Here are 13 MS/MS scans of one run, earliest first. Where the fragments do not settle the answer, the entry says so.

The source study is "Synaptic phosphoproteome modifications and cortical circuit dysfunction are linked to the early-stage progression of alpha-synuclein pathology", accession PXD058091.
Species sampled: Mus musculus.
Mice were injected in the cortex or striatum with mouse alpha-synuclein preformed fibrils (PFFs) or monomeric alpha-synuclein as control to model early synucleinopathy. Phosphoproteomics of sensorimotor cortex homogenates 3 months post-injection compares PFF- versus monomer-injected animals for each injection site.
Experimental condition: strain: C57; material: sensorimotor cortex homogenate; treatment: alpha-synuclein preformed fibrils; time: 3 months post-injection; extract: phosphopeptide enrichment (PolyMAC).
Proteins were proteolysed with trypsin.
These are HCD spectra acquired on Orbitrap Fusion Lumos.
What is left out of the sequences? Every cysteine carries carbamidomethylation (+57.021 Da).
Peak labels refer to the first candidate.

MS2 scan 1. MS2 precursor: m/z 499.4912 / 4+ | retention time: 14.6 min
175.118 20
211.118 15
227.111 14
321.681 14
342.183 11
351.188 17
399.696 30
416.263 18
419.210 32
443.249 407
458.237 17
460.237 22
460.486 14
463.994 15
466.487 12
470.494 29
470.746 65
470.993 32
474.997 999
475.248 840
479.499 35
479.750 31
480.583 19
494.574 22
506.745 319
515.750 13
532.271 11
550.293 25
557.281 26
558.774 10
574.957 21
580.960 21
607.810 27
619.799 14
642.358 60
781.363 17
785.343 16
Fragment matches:
y1: 175.118
y3: 416.263
y5: 642.358
y5++: 321.681
y7++: 443.249
y9++: 550.293
y10++: 607.810
b4: 458.237
b2-NH3: 211.118
b6-H3PO4++: 342.183
b7-H3PO4++: 399.696
b9-H3PO4++: 506.745
prec-H3PO4++++: 474.997
prec-H3PO4++++ M+1: 475.248
First choice: ARTES[+79.9663]RDVDSRPEIQR
Estimated confidence: 80%
Alternatives: ART[+79.9663]ESRDVDSRPEIQR 5%
The doubt is over which residue is modified.
Precursor neutral mass: 1993.936 Da

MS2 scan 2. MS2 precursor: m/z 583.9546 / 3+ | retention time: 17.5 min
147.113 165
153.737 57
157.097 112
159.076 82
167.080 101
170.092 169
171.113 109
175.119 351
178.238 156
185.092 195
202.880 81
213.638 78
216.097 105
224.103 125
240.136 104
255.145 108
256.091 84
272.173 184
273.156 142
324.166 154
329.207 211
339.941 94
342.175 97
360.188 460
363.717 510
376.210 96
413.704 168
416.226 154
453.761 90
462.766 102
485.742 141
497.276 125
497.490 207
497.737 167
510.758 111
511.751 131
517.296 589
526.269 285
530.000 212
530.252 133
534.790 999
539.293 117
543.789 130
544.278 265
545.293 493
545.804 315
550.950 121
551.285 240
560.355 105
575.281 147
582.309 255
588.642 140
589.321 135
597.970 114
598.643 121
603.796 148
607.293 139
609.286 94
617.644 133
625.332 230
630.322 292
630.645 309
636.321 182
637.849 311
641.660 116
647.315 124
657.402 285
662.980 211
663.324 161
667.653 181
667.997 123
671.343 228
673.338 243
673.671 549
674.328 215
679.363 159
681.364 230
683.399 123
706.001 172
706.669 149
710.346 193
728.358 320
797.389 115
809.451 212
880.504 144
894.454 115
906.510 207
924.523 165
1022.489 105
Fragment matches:
y1: 147.113
y5: 560.355
y6: 657.402
y6++: 329.207
y9: 1022.489
y9++: 511.751
y11++: 603.796
y12++: 647.315
b3: 273.156
b4: 360.188
b6: 544.278
b8: 728.358
y7-H3PO4++: 363.717
y9-H3PO4: 924.523
y9-H3PO4++: 462.766
b3-H2O: 255.145
b4-H2O: 342.175
b6-H2O: 526.269
b8-H2O: 710.346
b13-H3PO4++: 575.281
First choice: SGKSPSPSPTS[+79.9663]PGSLRK
Estimated confidence: 95%
Calculated monoisotopic mass: 1748.8458 Da
Precursor neutral mass: 1748.842 Da

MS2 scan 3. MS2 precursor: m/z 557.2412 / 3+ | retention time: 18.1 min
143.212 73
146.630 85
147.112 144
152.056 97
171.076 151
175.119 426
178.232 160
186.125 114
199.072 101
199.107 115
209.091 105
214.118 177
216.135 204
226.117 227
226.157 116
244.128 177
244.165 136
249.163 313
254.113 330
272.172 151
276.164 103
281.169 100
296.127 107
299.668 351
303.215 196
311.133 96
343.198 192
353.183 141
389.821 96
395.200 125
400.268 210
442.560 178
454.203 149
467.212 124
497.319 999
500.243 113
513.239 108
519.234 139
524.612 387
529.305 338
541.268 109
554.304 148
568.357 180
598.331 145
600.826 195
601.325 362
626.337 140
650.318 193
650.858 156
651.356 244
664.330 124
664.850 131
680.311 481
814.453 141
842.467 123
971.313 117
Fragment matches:
y1: 175.119
y2: 303.215
y3: 400.268
y4: 497.319
y4++: 249.163
y5: 568.357
b8: 971.313
y5-NH3++: 276.164
b2-CH4SO: 199.072
First choice: DM[+15.9949]S[+79.9663]PSKDNMAPPKR
Estimated confidence: 45%
Alternatives: DMS[+79.9663]PSKDNM[+15.9949]APPKR 35%; DM[+15.9949]SPS[+79.9663]KDNMAPPKR 10%
The doubt is over which residue is modified.
Precursor neutral mass: 1668.702 Da

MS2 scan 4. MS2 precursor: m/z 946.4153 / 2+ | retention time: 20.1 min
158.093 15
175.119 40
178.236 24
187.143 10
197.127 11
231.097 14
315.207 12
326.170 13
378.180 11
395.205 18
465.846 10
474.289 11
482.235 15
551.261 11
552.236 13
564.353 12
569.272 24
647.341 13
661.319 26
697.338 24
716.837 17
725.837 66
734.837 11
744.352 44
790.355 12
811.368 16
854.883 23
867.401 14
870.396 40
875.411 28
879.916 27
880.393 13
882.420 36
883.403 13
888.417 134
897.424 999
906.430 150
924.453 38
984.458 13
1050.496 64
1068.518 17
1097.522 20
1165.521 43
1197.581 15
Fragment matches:
y1: 175.119
y3: 395.205
y4: 482.235
y5: 569.272
y7: 811.368
y8: 924.453
b6: 744.352
y1-NH3: 158.093
y3-NH3: 378.180
y5-H2O: 551.261
y5-NH3: 552.236
y10-H3PO4: 1050.496
y11-H3PO4: 1165.521
y12-H3PO4++: 661.319
y13-H3PO4++: 725.837
y14-H3PO4++: 790.355
b2-H2O: 197.127
b3-H2O: 326.170
b8-H3PO4: 870.396
b10-H3PO4: 1097.522
a2: 187.143
prec-H3PO4++: 897.424
int(TE): 231.097
First choice: LTEERDGS[+79.9663]LNQSSGYR
Estimated confidence: 99%
Calculated monoisotopic mass: 1890.8109 Da
Precursor neutral mass: 1890.816 Da

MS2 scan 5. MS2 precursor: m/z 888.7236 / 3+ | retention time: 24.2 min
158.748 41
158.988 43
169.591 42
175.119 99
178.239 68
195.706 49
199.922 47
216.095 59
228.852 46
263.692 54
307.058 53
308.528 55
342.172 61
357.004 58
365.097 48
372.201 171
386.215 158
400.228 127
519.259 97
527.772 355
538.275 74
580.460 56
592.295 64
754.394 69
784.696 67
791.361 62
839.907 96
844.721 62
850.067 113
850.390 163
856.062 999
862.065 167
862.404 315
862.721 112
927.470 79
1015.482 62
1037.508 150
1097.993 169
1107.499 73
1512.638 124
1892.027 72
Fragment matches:
y1: 175.119
y4: 400.228
y8++: 386.215
y11++: 527.772
y12++: 592.295
b2: 216.095
b3: 372.201
y8-NH3: 754.394
y11-NH3: 1037.508
y11-NH3++: 519.259
y21-H3PO4++: 1097.993
b5-H3PO4: 538.275
b13-H3PO4: 1512.638
prec-H3PO4+++: 856.062
First choice: SQRPS[+79.9663]LEEESEEEPGEGGTRPGAR
Estimated confidence: 65%
Alternatives: SQRPSLEEES[+79.9663]EEEPGEGGTRPGAR 20%
The doubt is over which residue is modified.
Precursor neutral mass: 2663.149 Da

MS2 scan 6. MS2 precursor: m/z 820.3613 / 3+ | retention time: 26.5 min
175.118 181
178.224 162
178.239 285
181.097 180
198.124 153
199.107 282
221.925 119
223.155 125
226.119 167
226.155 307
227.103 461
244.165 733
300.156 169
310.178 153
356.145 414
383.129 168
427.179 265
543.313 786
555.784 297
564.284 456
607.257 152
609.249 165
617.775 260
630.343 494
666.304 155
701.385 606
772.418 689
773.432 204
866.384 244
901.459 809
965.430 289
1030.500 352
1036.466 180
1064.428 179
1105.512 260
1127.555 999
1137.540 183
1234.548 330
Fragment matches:
y2: 244.165
y5: 543.313
y6: 630.343
y7: 701.385
y8: 772.418
y9: 901.459
y10: 1030.500
y11: 1127.555
y11++: 564.284
b3: 383.129
b8: 965.430
b9: 1036.466
y2-H2O: 226.155
b2-H2O: 198.124
b2-NH3: 199.107
b11-H3PO4++: 617.775
int(EP): 227.103
int(EVA): 300.156
int(EPE): 356.145
int(PEEA): 427.179
First choice: KSS[+79.9663]PKEEVAS[+79.9663]EPEEAASPTTPK
Estimated confidence: 55%
Alternatives: KS[+79.9663]SPKEEVAS[+79.9663]EPEEAASPTTPK 30%; KS[+79.9663]S[+79.9663]PKEEVASEPEEAASPTTPK 15%
The doubt is over which residue is modified.
Precursor neutral mass: 2458.062 Da

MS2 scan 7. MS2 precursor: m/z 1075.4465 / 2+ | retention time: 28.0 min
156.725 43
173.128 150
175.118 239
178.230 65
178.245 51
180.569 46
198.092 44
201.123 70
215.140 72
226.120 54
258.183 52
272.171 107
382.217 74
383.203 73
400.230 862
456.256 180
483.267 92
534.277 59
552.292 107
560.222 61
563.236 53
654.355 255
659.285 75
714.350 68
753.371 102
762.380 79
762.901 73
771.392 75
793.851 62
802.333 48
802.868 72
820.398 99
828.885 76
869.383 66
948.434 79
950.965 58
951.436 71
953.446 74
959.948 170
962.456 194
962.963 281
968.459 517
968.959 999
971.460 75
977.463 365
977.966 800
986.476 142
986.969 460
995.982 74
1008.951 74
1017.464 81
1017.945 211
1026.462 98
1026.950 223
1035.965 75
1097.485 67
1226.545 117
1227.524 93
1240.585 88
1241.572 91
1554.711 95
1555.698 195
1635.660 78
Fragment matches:
y1: 175.118
y3: 400.230
b2: 201.123
b5: 560.222
b6: 659.285
y3-H2O: 382.217
y3-NH3: 383.203
y4-H3PO4: 483.267
y4-H2O: 563.236
y7-H3PO4: 714.350
b8-H2O: 869.383
b11-H3PO4: 1240.585
a2: 173.128
prec-H3PO4++: 1026.462
First choice: SIDDEVVEQRS[+79.9663]GSST[+79.9663]PQR
Estimated confidence: 65%
Alternatives: SIDDEVVEQRSGS[+79.9663]ST[+79.9663]PQR 10%; SIDDEVVEQRSGSS[+79.9663]T[+79.9663]PQR 10%
The doubt is over which residue is modified.
Precursor neutral mass: 2148.878 Da

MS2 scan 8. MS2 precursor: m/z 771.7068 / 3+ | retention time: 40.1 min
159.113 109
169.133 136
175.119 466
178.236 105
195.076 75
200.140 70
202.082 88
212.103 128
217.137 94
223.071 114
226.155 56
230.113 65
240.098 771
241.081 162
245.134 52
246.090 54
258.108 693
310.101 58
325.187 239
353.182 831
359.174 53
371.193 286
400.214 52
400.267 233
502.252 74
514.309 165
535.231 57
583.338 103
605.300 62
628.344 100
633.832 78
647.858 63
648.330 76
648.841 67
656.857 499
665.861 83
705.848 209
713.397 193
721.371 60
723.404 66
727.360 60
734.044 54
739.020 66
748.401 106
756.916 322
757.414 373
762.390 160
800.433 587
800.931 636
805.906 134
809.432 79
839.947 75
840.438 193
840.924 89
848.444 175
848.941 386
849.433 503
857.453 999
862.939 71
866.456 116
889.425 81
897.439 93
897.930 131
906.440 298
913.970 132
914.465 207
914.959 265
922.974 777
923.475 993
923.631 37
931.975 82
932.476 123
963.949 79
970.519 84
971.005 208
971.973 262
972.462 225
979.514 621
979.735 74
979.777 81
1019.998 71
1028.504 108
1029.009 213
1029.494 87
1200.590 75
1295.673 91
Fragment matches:
y1: 175.119
y3: 400.267
y4: 514.309
y10++: 605.300
y11++: 633.832
y13++: 705.848
y14++: 762.390
y15++: 805.906
y16++: 849.433
y17++: 906.440
y18++: 971.973
y19++: 1028.504
b2: 258.108
b3: 371.193
y5-H3PO4: 583.338
y7-H2O: 932.476
y12-H3PO4++: 628.344
y13-H3PO4++: 656.857
y14-H3PO4++: 713.397
y15-H3PO4++: 756.916
y16-H3PO4++: 800.433
y17-H3PO4++: 857.453
y17-H2O++: 897.439
y17-NH3++: 897.930
y18-H3PO4++: 922.974
y19-H3PO4++: 979.514
y19-NH3++: 1019.998
b2-H2O: 240.098
b2-NH3: 241.081
b3-H2O: 353.182
a2: 230.113
int(NS): 202.082
int(NP): 212.103
int(LM-CO): 217.137
int(PK): 226.155
int(LM): 245.134
int(MN): 246.090
int(LMN): 359.174
y15-H3PO4++ M+1: 757.414
y16-H3PO4++ M+1: 800.931
y18-H3PO4++ M+1: 923.475
y19++ M+1: 1029.009
First choice: EQLMNSSLGSGTASLRS[+79.9663]NPKR
Estimated confidence: 70%
Alternatives: EQLMNSSLGSGTAS[+79.9663]LRSNPKR 10%; EQLMNSSLGS[+79.9663]GTASLRSNPKR 10%; EQLMNSSLGSGT[+79.9663]ASLRSNPKR 5%
The doubt is over which residue is modified.
Precursor neutral mass: 2312.099 Da

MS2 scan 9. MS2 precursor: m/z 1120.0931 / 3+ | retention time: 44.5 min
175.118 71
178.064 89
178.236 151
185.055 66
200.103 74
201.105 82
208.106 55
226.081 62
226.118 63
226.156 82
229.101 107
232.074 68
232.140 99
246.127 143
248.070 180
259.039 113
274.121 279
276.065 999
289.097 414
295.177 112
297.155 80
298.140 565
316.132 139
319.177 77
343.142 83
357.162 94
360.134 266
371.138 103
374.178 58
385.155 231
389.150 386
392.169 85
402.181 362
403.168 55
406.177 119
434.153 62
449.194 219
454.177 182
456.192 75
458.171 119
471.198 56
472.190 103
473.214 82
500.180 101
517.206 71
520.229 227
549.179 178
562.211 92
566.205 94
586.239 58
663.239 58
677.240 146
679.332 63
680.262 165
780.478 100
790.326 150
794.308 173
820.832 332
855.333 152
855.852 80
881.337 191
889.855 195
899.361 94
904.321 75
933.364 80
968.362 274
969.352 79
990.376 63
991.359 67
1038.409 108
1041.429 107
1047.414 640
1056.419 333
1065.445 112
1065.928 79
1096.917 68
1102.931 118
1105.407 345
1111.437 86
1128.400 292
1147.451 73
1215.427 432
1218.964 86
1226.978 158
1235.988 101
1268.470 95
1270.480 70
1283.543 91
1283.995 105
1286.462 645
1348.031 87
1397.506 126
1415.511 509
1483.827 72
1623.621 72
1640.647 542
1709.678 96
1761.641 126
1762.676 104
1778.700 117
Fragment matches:
y1: 175.118
y2: 232.140
y3: 392.169
y4: 449.194
y5: 520.229
y6: 680.262
y7: 794.308
y8: 881.337
y9: 968.362
y10: 1128.400
y11: 1215.427
y12: 1286.462
y13: 1415.511
y15: 1640.647
y15++: 820.832
y16++: 904.321
y18++: 991.359
y20++: 1105.407
b2: 276.065
b3: 389.150
b4: 549.179
b5: 677.240
b6: 790.326
y6-NH3: 663.239
y12-H2O: 1268.470
y13-H2O: 1397.506
y15-NH3: 1623.621
y16-H3PO4: 1709.678
y16-H3PO4++: 855.333
y20-H3PO4++: 1056.419
y20-NH3++: 1096.917
y23-H3PO4++: 1235.988
b3-H2O: 371.138
a2: 248.070
int(AQ): 200.103
int(PM-CO): 201.105
int(QP): 226.118
int(PK): 226.156
int(PM): 229.101
int(CA): 232.074
int(CL-CO): 246.127
int(CL): 274.121
int(CQ): 289.097
int(AQP): 297.155
int(PMS): 316.132
int(QPM): 357.162
int(CAQ): 360.134
int(LCQ): 402.181
int(CLC): 434.153
int(QLCA): 473.214
int(CLCQ): 562.211
First choice: DCLCQLCAQPMSSS[+79.9663]PKEASCSSNCAGCGR
Estimated confidence: 95%
Calculated monoisotopic mass: 3357.2471 Da
Precursor neutral mass: 3357.257 Da

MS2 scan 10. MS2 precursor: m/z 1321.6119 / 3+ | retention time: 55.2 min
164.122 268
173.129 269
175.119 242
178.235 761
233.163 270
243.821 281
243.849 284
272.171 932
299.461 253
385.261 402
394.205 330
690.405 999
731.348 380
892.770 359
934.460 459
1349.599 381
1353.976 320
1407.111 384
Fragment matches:
y1: 175.119
y2: 272.171
y3: 385.261
y6: 690.405
y26-NH3++: 1349.599
a2: 173.129
First choice: TVVGPSVAPGNTAPSPSSPTS[+79.9663]PTPDGTASSEMNNPHAIPR
Estimated confidence: 15%
Alternatives: TVVGPSVAPGNTAPSPSS[+79.9663]PTSPTPDGTASSEMNNPHAIPR 10%; TVVGPSVAPGNTAPS[+79.9663]PSSPTSPTPDGTASSEMNNPHAIPR 10%; TVVGPSVAPGNTAPSPSSPTSPT[+79.9663]PDGTASSEMNNPHAIPR 5%
The doubt is over which residue is modified.
Precursor neutral mass: 3961.814 Da

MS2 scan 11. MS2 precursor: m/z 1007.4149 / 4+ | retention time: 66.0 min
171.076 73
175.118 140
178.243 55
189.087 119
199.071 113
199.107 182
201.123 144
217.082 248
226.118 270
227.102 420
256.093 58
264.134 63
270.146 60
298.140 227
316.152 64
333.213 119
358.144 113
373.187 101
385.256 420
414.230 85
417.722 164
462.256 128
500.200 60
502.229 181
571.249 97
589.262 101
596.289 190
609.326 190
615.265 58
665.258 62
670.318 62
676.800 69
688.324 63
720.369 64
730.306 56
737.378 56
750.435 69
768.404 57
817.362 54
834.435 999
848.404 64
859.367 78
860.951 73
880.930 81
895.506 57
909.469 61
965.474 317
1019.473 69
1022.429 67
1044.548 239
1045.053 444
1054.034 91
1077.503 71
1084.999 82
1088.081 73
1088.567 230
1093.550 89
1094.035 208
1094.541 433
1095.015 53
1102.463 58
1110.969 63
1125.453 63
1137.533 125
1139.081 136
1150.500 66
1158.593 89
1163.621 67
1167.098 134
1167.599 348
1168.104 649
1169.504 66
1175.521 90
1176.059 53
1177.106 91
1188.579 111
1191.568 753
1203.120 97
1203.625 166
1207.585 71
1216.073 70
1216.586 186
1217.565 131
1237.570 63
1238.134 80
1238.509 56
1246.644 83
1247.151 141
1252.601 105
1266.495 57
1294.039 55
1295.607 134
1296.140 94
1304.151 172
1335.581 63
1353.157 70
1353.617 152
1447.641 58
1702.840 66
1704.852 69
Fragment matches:
y3: 333.213
y4: 462.256
y5: 609.326
y6: 737.378
y7: 834.435
y7++: 417.722
y8: 965.474
y10: 1191.568
y10++: 596.289
b4: 414.230
b9: 1022.429
b11: 1266.495
y9-NH3: 1077.503
b4-NH3++: 199.107
a2: 201.123
int(ESV-H2O): 298.140
int(ESV): 316.152
int(PEM): 358.144
int(PQF): 373.187
int(PQFE): 502.229
int(PQFES): 589.262
First choice: DLKGPS[+79.9663]SQEDESGGLEDS[+79.9663]PDRGACSTPEMPQFESVK
Estimated confidence: 25%
Alternatives: DLKGPSS[+79.9663]QEDESGGLEDS[+79.9663]PDRGACSTPEMPQFESVK 20%; DLKGPS[+79.9663]SQEDESGGLEDSPDRGACST[+79.9663]PEMPQFESVK 10%; DLKGPSS[+79.9663]QEDESGGLEDSPDRGACST[+79.9663]PEMPQFESVK 5%
The doubt is over which residue is modified.
Precursor neutral mass: 4025.630 Da

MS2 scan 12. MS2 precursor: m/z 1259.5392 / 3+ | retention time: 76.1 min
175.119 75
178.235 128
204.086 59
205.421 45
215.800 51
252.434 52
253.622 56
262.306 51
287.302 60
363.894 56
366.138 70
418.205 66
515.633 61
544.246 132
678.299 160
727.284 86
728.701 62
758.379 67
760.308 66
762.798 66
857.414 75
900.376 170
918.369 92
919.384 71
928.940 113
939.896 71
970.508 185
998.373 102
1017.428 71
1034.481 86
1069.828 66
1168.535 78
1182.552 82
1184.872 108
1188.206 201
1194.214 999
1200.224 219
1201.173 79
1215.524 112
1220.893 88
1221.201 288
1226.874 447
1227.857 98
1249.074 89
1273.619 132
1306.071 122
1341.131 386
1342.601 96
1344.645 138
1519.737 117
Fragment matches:
y1: 175.119
y7: 857.414
y8: 970.508
y11: 1273.619
y12: 1344.645
y18++: 928.940
y21++: 1034.481
y25++: 1249.074
y27++: 1341.131
b4: 418.205
b6-H3PO4: 544.246
b8-H3PO4: 760.308
b10-H3PO4: 998.373
b14-H3PO4++: 727.284
b15-H3PO4++: 762.798
b22-H3PO4++: 1017.428
prec-H3PO4+++: 1226.874
First choice: SSSRGS[+79.9663]SEAS[+79.9663]PSRDASPGGPGGPGFASTDISMYTLSR
Estimated confidence: 45%
Alternatives: SSSRGSS[+79.9663]EAS[+79.9663]PSRDASPGGPGGPGFASTDISMYTLSR 20%; SSS[+79.9663]RGSSEAS[+79.9663]PSRDASPGGPGGPGFASTDISMYTLSR 5%; SS[+79.9663]SRGSSEAS[+79.9663]PSRDASPGGPGGPGFASTDISMYTLSR 5%
The doubt is over which residue is modified.
Precursor neutral mass: 3775.596 Da

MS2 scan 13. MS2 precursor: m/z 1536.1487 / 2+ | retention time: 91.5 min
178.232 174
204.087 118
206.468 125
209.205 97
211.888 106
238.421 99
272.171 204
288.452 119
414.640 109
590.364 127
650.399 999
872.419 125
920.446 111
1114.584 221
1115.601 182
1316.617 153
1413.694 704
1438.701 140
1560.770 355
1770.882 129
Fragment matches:
y2: 272.171
y6: 650.399
y10: 1114.584
y13: 1413.694
y14: 1560.770
y16-H2O: 1770.882
First choice: KTS[+79.9663]FDQDS[+79.9663]DVDIFPSDFTSEPPALPR
Estimated confidence: 30%
Alternatives: KT[+79.9663]SFDQDS[+79.9663]DVDIFPSDFTSEPPALPR 15%; KT[+79.9663]S[+79.9663]FDQDSDVDIFPSDFTSEPPALPR 15%
The doubt is over which residue is modified.
Precursor neutral mass: 3070.283 Da